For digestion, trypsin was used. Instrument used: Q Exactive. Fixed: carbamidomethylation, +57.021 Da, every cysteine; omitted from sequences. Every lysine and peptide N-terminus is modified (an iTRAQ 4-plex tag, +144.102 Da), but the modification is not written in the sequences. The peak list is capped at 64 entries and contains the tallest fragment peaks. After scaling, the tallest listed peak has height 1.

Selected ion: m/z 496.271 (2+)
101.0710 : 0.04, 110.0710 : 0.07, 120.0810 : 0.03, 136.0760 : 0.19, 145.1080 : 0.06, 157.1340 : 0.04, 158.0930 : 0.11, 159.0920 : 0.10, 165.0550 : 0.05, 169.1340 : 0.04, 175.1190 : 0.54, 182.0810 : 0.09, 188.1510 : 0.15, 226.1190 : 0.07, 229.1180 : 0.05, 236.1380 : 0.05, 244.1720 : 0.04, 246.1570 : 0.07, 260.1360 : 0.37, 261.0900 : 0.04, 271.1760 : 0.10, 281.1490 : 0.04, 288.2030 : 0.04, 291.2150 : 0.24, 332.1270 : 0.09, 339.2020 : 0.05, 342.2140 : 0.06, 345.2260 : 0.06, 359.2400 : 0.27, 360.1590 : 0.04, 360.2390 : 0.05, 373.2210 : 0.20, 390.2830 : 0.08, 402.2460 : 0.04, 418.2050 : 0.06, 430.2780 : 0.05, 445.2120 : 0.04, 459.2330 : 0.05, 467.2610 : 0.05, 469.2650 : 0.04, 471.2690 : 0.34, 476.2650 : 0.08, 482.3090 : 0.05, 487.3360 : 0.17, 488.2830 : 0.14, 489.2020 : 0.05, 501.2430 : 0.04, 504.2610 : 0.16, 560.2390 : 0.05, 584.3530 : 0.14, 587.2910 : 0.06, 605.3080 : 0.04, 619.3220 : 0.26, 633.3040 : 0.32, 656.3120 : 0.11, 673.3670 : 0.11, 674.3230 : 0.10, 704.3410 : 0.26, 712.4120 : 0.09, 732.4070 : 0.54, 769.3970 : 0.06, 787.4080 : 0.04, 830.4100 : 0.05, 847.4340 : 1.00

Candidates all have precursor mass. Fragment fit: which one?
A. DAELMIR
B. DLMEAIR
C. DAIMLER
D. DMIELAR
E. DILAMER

Answer: B
Matching the b and y ions to the spectrum gives 5 for A, 11 for B, 3 for C, 8 for D and 5 for E.

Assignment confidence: very high
Peak identities: cleaved tag 145.1080, y1-17 158.0930, y1 175.1190, b1 260.1360, int. ME 261.0900, y2-17 271.1760, y2 288.2030, int. MEA 332.1270, y3-17 342.2140, a2 345.2260, y3 359.2400, b2 373.2210, int. LMEA 445.2120, a3 476.2650, y4 488.2830, b3 504.2610, a4 605.3080, y5 619.3220, b4 633.3040, b5 704.3410, y6 732.4070